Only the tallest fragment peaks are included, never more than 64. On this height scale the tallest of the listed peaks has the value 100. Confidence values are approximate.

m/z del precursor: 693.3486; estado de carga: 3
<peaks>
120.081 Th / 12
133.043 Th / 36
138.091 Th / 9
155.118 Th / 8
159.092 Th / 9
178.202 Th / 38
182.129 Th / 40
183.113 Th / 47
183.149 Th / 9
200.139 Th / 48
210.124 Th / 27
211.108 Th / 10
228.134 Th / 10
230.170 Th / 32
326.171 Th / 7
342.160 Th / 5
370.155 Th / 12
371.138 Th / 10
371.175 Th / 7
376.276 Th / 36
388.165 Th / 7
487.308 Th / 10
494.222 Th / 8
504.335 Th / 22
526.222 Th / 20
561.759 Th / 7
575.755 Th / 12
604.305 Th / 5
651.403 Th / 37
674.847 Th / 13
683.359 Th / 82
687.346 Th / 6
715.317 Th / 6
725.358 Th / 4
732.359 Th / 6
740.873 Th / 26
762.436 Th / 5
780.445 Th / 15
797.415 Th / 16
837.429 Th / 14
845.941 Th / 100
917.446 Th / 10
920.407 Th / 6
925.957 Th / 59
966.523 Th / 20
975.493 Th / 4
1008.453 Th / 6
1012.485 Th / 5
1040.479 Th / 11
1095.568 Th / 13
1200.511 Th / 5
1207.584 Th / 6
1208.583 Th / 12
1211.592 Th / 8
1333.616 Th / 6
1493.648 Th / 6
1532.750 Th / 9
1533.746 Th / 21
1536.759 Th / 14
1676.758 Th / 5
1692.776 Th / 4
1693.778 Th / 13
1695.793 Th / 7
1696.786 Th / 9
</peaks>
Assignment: QVC[+57.0215]PLDNREWEFQK[+229.1629] (firm)
Molecular formula: C89[13C]4H141N24[15N]O27S | Calculated monoisotopic mass: 2077.0254 Da | Error: -0.7 ppm | Matched intensity: 66% | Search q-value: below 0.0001 | Source protein: E3 ubiquitin-protein ligase RBX1 (Rbx1, P62878) | Protein positions: 92-105 | Taxon: Mus musculus | Precursor neutral mass: 2077.024 Da
Peaks accounted for: y11²⁺ (845.941) | y8²⁺ (683.359) | y12²⁺ (925.957) | a2 (200.139) | y3 (651.403) | Imm-C(cam) (133.043) | y1 (376.276) | tag ion (230.170) | b2-H2O (210.124) | y9²⁺ (740.873) | y2 (504.335) | y5 (966.523) | y10²⁺ (797.415) | y4 (780.445) | y11-NH3²⁺ (837.429) | y8-NH3²⁺ (674.847) | y6 (1095.568) | Imm-F (120.081) | b3-H2O (370.155) | b3-NH3 (371.138) | b2 (228.134) | y2-NH3 (487.308) | y12-NH3²⁺ (917.446) | b2-NH3 (211.108) | Imm-W (159.092) | b3 (388.165) | internal C[+57.0215]PL (371.175) | internal PLD (326.171) | parent-H2O³⁺ (687.346) | y9-NH3²⁺ (732.359) | y4-H2O (762.436) | internal PLDNRE (725.358) | y13²⁺ (975.493)

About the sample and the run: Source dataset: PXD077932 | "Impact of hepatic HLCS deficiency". The sample derives from Mus musculus. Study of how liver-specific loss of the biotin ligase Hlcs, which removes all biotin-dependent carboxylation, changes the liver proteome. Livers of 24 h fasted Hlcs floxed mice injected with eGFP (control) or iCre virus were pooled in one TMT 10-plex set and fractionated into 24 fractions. Recorded for this sample: run type: fraction series; material: liver; genotype: Hlcs floxed; time: 24 h fasted; tmt mix: eGFP-injected control and iCre-injected Hlcs liver knockout; fraction: 17. Protease used: trypsin. Mass spectrometer: Orbitrap Fusion Lumos. Fragmentation method: HCD.